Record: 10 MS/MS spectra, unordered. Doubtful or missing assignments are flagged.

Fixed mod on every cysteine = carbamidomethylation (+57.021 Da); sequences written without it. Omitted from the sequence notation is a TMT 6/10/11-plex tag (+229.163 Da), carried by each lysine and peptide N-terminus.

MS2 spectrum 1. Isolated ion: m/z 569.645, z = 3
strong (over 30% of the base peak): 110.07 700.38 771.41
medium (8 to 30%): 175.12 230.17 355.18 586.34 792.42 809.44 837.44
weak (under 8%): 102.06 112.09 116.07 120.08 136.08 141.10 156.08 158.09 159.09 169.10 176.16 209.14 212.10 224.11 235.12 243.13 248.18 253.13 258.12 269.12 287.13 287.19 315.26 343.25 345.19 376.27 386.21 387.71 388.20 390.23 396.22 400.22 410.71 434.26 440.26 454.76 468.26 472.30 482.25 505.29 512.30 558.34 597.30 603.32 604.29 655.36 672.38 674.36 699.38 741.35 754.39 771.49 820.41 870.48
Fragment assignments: imm. H at 110.07; y6 at 771.41; b4 at 700.38; a5 at 809.44; b5 at 837.44; y1 at 175.12; tag ion at 230.17; b3 at 586.34; internal PAW at 355.18; a4 at 672.38; imm. W at 159.09; internal PA at 169.10; b1 at 343.25; y5 at 674.36; b2 at 472.30; internal PAWL at 468.26; y4 at 603.32; internal PA-CO at 141.10; y7 at 870.48; y1-NH3 at 158.09; imm. E at 102.06; y6-NH3 at 754.39; b5-NH3^2 at 410.71; imm. R-NH3 at 112.09; a1 at 315.26; internal AW at 258.12; y6^2 at 386.21; y2-NH3 at 287.13; internal PAWLE at 597.30; a3 at 558.34; y3-NH3 at 400.22; b5-NH3 at 820.41; internal LE at 243.13
Ranking:
1. LENNHVPAWLER (0.99)
Intensity explained: 81%

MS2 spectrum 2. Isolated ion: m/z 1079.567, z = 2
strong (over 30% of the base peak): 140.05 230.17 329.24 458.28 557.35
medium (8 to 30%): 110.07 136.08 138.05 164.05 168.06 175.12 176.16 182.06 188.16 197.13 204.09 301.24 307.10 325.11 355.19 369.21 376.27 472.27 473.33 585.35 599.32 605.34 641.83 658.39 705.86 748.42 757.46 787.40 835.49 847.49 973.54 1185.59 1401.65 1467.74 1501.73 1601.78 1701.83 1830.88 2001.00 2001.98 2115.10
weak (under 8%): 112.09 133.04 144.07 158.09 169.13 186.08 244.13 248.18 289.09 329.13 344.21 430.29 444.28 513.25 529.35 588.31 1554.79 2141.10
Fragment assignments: tag ion at 230.17; b2 at 458.28; b1 at 329.24; b3 at 557.35; y1 at 175.12; a1 at 301.24; b4 at 658.39; y10 at 1185.59; y5 at 605.34; b7 at 973.54; imm. Y at 136.08; y14 at 1601.78; b5 at 757.46; y12 at 1401.65; y1-NH3 at 158.09; a2 at 430.29; y5-NH3 at 588.31; a3 at 529.35; imm. R-NH3 at 112.09
Ranking:
1. VEVTVTDTNTYTPVFSR (0.95)
Intensity explained: 41%

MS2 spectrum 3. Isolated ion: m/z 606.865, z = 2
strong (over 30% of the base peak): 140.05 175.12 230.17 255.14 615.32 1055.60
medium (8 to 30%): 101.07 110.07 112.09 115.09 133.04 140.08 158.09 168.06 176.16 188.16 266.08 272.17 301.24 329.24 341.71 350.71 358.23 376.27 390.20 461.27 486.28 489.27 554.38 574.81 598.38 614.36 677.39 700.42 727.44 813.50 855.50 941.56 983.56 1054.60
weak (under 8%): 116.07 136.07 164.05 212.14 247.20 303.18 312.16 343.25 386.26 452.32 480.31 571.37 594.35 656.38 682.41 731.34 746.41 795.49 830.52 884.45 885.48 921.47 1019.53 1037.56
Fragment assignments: tag ion at 230.17; y2-NH3 at 255.14; y1 at 175.12; b4 at 700.42; b1 at 358.23; y2 at 272.17; y7 at 855.50; b2 at 486.28; imm. Q at 101.07; y1-NH3 at 158.09; b6 at 941.56; b5 at 813.50; imm. R-NH3 at 112.09; y6 at 727.44; y5 at 614.36; b5-H2O at 795.49; a3 at 571.37; b4-H2O at 682.41
Ranking:
1. QQITLQPR (0.98)
Intensity explained: 41%

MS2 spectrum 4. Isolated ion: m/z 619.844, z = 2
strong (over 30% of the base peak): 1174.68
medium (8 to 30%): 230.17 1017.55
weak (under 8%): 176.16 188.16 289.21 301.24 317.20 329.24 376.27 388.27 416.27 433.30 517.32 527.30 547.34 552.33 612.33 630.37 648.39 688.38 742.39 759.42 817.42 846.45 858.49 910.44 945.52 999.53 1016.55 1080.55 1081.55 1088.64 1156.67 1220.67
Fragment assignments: tag ion at 230.17; b1 at 317.20; a2 at 388.27; y4-CH4SO at 630.37; y2 at 433.30; y5-CH4SO at 759.42; b2 at 416.27; b3-H2O at 527.30; y6-CH4SO at 858.49; y3 at 547.34; a3 at 517.32; a1 at 289.21; y1 at 376.27; b5-CH4SO at 742.39
Ranking:
1. SVEM[Oxidation]NGK (0.75)

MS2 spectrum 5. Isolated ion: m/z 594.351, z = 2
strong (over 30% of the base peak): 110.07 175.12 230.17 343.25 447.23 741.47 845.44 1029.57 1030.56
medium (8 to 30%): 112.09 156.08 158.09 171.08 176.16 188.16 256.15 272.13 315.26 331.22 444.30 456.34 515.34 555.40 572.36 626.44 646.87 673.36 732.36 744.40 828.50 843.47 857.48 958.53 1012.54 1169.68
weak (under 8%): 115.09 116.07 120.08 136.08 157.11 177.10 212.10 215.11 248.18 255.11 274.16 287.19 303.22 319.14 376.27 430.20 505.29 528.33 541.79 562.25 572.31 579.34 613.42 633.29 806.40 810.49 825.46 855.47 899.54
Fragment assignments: tag ion at 230.17; y4 at 447.23; y1 at 175.12; b5 at 741.47; b1 at 343.25; y8 at 845.44; a1 at 315.26; b2 at 456.34; b3 at 555.40; y1-NH3 at 158.09; y2-NH3 at 272.13; imm. R-NH3 at 112.09; b6 at 828.50; b4 at 626.44; y7 at 732.36; y6 at 633.29; y4-H2O^2 at 215.11; b7 at 899.54; y4-NH3 at 430.20; y1-H2O at 157.11; b6-H2O at 810.49; y5 at 562.25
Ranking:
1. IIVADSANR (0.99)
Intensity explained: 52%

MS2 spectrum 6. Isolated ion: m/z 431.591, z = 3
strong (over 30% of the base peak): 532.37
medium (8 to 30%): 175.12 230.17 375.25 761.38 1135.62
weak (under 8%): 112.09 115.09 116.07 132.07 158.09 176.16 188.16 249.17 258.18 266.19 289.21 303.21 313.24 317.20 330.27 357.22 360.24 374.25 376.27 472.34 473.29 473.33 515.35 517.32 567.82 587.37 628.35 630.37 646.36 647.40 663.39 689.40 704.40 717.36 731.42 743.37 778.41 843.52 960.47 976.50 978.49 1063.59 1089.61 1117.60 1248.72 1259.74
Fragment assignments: y2 at 532.37; tag ion at 230.17; b5 at 761.38; y1 at 175.12; imm. R-NH3 at 112.09; y1-NH3 at 158.09; b1 at 317.20; b4 at 646.36; y2-NH3 at 515.35; y2-NH3^2 at 258.18; y4-NH3 at 731.42; b5-H2O at 743.37; b4-H2O at 628.35; y3 at 647.40; y3-NH3 at 630.37; internal DK at 473.29; a1 at 289.21; y5-H2O at 843.52; a3 at 517.32
Ranking:
1. SDLTDKR (0.70)

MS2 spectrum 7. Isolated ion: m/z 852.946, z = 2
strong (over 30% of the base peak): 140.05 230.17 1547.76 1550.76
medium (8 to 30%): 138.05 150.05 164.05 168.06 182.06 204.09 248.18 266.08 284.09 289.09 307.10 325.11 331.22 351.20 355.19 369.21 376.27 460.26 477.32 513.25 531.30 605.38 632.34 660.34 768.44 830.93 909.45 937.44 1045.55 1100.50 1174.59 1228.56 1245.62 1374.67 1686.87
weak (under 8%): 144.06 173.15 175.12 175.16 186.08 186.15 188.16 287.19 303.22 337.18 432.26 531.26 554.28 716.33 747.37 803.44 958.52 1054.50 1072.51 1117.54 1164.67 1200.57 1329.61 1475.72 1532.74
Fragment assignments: nothing assigned
Ranking: no peptide assigned

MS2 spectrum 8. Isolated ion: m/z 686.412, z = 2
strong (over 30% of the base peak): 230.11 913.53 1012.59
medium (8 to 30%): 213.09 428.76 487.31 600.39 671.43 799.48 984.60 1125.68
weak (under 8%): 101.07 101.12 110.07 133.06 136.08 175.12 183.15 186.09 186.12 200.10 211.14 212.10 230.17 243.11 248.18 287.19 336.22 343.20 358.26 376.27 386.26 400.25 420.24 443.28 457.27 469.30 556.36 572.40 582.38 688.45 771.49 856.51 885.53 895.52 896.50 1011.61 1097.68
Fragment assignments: nothing assigned
Ranking: unknown

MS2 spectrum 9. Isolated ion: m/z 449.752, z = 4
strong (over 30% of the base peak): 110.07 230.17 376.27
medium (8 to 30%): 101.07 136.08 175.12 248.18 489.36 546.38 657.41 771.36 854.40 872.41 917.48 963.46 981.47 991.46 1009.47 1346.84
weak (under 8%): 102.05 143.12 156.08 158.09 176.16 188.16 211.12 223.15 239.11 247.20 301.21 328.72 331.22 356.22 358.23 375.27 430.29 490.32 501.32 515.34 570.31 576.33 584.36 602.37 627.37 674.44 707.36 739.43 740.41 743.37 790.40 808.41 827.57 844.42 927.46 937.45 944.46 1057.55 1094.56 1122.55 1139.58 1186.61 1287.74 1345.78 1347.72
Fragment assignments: imm. H at 110.07; y1 at 376.27; tag ion at 230.17; b4 at 602.37; y2 at 490.32; b1 at 301.21; y6 at 944.46; b5 at 739.43; b4-H2O at 584.36; b3 at 515.34; y3 at 627.37
Ranking:
1. ALTSHIDSDHNK (0.85)
Intensity explained: 39%

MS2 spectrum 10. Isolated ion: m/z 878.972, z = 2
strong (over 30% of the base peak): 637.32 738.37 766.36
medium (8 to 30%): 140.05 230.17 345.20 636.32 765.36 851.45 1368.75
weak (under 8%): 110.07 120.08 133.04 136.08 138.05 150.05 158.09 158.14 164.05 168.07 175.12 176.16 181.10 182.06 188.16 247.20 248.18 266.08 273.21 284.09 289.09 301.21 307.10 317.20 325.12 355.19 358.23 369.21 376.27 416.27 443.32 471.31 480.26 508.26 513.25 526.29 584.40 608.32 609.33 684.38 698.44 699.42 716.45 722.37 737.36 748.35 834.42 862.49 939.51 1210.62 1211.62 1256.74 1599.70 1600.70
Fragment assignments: nothing assigned
Ranking: unknown

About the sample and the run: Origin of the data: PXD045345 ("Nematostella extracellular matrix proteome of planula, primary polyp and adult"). Species of origin: Nematostella vectensis. Protein digestion was performed with trypsin. The spectra were recorded on Q Exactive.